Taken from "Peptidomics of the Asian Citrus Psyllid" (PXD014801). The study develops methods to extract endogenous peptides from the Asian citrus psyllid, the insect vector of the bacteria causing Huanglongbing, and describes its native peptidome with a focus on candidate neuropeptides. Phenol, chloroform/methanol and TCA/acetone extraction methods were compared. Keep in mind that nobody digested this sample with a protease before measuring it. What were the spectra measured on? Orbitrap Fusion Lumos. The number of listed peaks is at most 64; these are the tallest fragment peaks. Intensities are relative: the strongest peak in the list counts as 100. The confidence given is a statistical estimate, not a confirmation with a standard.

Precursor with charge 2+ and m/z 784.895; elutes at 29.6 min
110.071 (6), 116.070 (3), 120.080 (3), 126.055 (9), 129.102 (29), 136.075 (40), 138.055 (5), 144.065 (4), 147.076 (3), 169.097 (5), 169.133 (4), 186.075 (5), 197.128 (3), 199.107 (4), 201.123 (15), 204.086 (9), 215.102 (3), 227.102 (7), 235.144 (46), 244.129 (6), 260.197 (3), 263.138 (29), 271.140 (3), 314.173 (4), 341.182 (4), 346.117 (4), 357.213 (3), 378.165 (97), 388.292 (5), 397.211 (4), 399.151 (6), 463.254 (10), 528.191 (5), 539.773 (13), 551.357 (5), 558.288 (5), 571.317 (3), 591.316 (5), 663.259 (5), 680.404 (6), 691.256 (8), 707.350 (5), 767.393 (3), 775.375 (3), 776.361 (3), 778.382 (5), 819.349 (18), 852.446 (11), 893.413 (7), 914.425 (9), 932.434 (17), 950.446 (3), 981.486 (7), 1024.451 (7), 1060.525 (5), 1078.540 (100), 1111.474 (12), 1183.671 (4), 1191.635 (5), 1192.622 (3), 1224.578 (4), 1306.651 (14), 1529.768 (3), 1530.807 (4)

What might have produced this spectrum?
#1 YVDIPEGDEYKLK | very high

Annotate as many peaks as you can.
1078.540 → y9
378.165 → b3
235.144 → a2
136.075 → imm(Y)
263.138 → b2
129.102 → y1-18
1306.651 → y11
539.773 → y9^2+
852.446 → y7
691.256 → internal PEGDEY
981.486 → y8
227.102 → internal PE
399.151 → internal PEGD
680.404 → y5
1060.525 → y9-18
1191.635 → y10
551.357 → y4
388.292 → y3
528.191 → internal PEGDE
199.107 → internal PE-28
215.102 → internal VD
260.197 → y2

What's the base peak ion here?
The peak at m/z 1078.540 belongs to y9, i.e. the last 9 residues (PEGDEYKLK), charge 1+.